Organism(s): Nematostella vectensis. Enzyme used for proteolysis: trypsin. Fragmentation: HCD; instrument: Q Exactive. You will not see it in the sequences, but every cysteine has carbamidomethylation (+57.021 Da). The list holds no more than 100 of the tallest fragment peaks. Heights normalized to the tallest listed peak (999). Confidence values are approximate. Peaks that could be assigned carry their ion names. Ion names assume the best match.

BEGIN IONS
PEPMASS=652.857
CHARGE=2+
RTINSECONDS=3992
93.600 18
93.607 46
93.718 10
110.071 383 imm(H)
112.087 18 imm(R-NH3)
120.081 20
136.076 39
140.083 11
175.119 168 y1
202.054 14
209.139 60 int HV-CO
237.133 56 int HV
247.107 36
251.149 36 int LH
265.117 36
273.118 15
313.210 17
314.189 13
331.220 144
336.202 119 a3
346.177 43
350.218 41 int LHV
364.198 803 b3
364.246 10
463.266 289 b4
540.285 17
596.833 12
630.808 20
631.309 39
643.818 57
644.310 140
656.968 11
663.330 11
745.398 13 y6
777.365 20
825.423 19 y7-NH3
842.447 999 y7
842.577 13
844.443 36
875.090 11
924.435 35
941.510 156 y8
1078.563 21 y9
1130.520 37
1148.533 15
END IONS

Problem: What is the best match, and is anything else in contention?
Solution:
1. [+42.0106]-ALHVPQSNLQR 99%

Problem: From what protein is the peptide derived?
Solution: T-complex protein 1 subunit theta (NEMVEDRAFT_v1g244189, A7SBU6), residues 2 to 12.

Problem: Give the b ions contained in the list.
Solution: b3 and b4.